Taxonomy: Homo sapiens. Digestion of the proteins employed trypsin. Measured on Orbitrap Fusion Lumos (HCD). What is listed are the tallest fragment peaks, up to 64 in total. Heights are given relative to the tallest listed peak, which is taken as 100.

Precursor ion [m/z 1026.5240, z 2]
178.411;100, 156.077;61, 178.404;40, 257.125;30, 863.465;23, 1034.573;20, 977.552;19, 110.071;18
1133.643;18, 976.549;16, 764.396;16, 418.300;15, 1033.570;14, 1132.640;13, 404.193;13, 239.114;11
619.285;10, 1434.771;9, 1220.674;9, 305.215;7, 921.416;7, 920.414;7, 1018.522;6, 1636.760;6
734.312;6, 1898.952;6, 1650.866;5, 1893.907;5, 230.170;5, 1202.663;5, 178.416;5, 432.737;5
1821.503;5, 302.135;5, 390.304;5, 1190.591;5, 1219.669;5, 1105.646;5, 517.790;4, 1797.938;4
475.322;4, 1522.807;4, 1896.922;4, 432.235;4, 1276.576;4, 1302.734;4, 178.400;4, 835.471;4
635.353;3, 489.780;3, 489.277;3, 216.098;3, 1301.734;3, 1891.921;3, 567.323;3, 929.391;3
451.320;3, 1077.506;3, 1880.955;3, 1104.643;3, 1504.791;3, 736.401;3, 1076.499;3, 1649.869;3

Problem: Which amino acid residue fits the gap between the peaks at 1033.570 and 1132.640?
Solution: Difference 99.070, in line with valine (V) (residue mass 99.068).

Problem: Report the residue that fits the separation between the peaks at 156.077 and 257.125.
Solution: The difference is 101.048, which corresponds to threonine (T), residue mass 101.048.

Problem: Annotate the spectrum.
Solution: 110.071 H immonium | 156.077 y1 | 216.098 internal SQ | 239.114 y2-H2O | 257.125 y2 | 302.135 internal SVD | 305.215 intact tag | 390.304 a1 | 404.193 y3 | 418.300 b1 | 475.322 b2 | 619.285 y5 | 635.353 b3 | 734.312 y6 | 736.401 a4 | 764.396 b4 | 835.471 a5 | 863.465 b5 | 920.414 y8 | 921.416 y8 M+1 | 976.549 b6 | 977.552 b6 M+1 | 1033.570 b7 | 1076.499 y10 | 1077.506 y10 M+1 | 1104.643 a8 | 1132.640 b8 | 1133.643 b8 M+1 | 1219.669 b9

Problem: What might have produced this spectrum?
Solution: [TMTpro]-LGC[Carbamidomethyl]EVLGVSVDSQFTH (99%)

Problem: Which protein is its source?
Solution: Peroxiredoxin-2 (PRDX2, P32119), residues 68 to 83.

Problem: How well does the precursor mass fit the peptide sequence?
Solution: Error +0.8 ppm vs. calculated m/z 1026.5232.